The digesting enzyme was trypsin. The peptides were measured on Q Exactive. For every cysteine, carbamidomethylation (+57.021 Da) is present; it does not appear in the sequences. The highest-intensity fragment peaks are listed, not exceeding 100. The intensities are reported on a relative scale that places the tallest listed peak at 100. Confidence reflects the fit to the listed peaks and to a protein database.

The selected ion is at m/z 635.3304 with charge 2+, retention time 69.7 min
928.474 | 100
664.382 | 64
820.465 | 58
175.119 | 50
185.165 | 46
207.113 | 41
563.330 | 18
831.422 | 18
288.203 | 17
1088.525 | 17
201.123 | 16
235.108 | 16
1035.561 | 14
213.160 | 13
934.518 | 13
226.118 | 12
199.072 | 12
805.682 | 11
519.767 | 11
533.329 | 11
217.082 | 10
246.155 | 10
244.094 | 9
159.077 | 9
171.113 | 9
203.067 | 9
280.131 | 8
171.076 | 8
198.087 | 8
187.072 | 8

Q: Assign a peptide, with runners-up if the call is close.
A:
  YATNGVTGFIAR (99%)

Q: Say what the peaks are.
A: [(159.077, "int. TG"), (175.119, "y1"), (201.123, "int. VT"), (207.113, "a2"), (235.108, "b2"), (246.155, "y2"), (563.330, "y5"), (664.382, "y6"), (820.465, "y8"), (934.518, "y9"), (1035.561, "y10")]